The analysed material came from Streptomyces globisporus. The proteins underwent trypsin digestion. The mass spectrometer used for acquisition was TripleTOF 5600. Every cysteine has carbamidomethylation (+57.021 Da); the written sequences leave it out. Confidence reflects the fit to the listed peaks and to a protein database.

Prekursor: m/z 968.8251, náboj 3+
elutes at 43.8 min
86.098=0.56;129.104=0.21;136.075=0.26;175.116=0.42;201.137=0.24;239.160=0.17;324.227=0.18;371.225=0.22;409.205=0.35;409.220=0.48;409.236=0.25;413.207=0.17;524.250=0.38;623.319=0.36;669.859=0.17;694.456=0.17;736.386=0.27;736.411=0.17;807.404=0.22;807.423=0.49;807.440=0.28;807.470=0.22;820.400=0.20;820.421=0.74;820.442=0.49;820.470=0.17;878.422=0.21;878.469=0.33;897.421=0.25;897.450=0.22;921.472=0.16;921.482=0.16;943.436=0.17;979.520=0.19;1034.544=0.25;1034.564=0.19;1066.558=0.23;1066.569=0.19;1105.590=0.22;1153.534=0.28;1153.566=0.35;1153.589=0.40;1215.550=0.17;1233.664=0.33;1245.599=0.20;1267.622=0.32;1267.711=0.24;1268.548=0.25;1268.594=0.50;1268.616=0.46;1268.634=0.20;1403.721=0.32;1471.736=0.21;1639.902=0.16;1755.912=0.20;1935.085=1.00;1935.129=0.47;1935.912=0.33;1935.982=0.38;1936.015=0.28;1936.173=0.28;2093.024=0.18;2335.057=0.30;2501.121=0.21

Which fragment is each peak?
175.116,y1
409.220,y3
524.250,y4
623.319,y5
736.411,y6
807.440,y7
878.469,y8
979.520,y9
1066.558,y10
1153.589,y11
1268.616,y12
1267.622,y26++
371.225,b3
694.456,b6
669.859,b14++
1153.534,y24-H2O++
324.227,internal-PLL
86.098,imm(L/I)
136.075,imm(Y)

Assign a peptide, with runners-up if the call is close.
KIEPLLTGDGGADAGQLDSSTAALVDAYR
Est. probability: 0.99

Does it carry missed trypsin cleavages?
1: after K1.

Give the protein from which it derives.
Glucose-6-phosphate isomerase (pgi, A0ABM9H2C3), residues 519 to 547.